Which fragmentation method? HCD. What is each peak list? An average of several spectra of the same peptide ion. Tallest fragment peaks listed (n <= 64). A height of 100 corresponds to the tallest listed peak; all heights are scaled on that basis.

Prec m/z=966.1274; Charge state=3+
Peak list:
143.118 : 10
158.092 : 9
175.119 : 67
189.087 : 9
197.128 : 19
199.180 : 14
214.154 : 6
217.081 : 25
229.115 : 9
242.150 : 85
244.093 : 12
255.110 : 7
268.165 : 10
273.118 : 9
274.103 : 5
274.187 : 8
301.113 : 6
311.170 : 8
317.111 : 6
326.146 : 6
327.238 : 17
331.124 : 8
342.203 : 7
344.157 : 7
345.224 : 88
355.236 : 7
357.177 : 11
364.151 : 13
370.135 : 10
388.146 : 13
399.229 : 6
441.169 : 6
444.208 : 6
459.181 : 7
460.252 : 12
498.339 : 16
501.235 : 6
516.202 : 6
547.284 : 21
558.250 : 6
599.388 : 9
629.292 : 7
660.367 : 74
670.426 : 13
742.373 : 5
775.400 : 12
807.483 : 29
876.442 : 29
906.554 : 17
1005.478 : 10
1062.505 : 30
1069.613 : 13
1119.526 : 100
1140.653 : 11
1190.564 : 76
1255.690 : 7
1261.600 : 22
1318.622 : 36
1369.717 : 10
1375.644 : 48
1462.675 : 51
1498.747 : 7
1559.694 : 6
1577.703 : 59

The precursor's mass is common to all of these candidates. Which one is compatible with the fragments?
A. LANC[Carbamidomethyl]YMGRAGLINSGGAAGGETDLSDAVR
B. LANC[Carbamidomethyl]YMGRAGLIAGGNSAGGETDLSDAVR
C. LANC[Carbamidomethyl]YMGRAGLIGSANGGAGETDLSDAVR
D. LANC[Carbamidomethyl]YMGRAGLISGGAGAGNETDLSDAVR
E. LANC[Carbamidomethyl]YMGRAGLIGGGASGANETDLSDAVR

Option A. b and y ions with a match: 16 for A, 12 for B, 11 for C, 11 for D and 12 for E.

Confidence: 99%
Ions assigned: {"1119.526": "y11", "345.224": "y3", "242.150": "int. AGL", "1190.564": "y12", "660.367": "y6", "175.119": "y1", "1462.675": "y16", "1375.644": "y15", "1318.622": "y14", "1062.505": "y10", "876.442": "y8", "217.081": "int. TD", "1261.600": "y13", "547.284": "y5", "775.400": "y7", "244.093": "int. GGE", "460.252": "y4", "1005.478": "y9", "189.087": "int. TD-CO", "158.092": "y1-NH3", "273.118": "int. SGGA", "229.115": "int. DL", "274.187": "y2", "355.236": "int. AGLI", "1559.694": "y17-NH3", "274.103": "int. SDA"}